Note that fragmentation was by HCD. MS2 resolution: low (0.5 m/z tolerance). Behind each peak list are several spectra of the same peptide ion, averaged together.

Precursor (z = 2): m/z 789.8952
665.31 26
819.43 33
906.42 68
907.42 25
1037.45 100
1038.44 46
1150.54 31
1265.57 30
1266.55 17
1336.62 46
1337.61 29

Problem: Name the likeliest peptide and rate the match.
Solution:
#1 EIADIMLQEVFDR, probability 99%

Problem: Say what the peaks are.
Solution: y5 (665.31), y7 (906.42), y8 (1037.45), y9 (1150.54), y10 (1265.57), y11 (1336.62), y7 M+1 (907.42), y8 M+1 (1038.44), y10 M+1 (1266.55), y11 M+1 (1337.61)

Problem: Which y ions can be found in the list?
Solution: y5, y7, y8, y9, y10 and y11.